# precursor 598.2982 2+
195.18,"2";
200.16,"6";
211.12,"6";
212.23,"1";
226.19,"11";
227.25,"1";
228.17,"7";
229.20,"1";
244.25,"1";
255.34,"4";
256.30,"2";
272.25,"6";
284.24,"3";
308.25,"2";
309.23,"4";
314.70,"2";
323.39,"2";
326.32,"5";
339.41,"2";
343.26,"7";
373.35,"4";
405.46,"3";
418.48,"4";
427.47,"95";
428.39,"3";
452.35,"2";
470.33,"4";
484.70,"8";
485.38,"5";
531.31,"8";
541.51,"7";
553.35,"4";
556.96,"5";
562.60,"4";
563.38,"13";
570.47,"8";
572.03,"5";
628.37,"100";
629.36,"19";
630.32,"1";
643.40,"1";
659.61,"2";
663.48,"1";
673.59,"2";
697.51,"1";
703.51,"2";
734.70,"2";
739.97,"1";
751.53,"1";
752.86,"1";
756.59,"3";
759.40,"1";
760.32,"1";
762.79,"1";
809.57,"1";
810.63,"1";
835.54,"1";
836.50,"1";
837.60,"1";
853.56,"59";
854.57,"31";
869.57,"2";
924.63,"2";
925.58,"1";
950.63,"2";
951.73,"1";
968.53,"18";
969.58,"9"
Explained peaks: 255.34 (y2-NH3), 326.32 (y3-NH3), 343.26 (y3), 405.46 (y7++), 628.37 (b5), 629.36 (b5 isotope), 756.59 (b6), 853.56 (b7), 854.57 (b7 isotope)
First choice: (ac)-C(cam)PSQLQPAPR [0.35]; or DRSSSFAGGRR [0.05]; or something else [0.60]
The evidence is split between these peptides.
Neutral mass: 1194.582 Da

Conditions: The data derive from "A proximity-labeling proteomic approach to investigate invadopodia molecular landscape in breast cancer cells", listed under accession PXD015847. The sample was obtained from Homo sapiens. Experimental condition: strain: MDA-MB-231; material: cells; extract: avidin pulldown of biotinylated proteins. Enzyme used for proteolysis: trypsin. Tandem mass spectra were obtained on LTQ Orbitrap Velos. The fragment scans are low resolution (about ±0.5 m/z).